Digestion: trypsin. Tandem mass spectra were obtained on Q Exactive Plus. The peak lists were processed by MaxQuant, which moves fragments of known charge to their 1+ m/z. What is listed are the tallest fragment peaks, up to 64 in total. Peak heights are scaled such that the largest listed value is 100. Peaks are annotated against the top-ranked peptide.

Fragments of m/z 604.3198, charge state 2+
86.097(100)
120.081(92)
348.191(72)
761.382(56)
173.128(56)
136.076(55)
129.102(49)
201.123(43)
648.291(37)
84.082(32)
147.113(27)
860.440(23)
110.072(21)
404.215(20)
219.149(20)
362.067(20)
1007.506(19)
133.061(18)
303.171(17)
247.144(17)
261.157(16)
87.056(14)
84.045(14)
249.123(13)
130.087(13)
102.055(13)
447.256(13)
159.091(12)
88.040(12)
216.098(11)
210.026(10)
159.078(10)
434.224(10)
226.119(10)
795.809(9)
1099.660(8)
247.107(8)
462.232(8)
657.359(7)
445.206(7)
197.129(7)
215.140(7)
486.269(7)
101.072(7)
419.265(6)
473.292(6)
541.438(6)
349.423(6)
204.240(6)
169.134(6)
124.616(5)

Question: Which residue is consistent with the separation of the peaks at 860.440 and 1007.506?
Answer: The spacing comes out at 147.066. That corresponds to phenylalanine (F), residue mass 147.068.

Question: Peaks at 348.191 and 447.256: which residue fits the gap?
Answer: The residue matching the gap of 99.065 is valine (V), residue mass 99.068.

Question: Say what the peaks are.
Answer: 133.061 is y1 +N | 261.157 is y2 +K | 462.232 is y4 +SN | 648.291 is y6 +GE | 761.382 is y7 +L | 860.440 is y8 +V | 1007.506 is y9 +F | 201.123 is b2 +SL | 348.191 is b3 +F | 447.256 is b4 +V | 445.206 is y4-NH3 | 173.128 is a2 | 419.265 is a4 | 219.149 is int. FV-CO | 247.144 is int. FV | 84.045 is E-H2O immonium | 84.082 is K-NH3 immonium | 86.097 is L/I immonium | 87.056 is N immonium | 102.055 is E immonium | 120.081 is F immonium

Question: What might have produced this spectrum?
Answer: SLFVLGESNKN
Confidence: 0.99

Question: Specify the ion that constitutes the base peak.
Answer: The ion L/I immonium gives the peak at m/z 86.097; it corresponds to the immonium ion of leucine or isoleucine.

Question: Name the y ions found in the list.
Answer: y1, y2, y4, y6, y7, y8 and y9.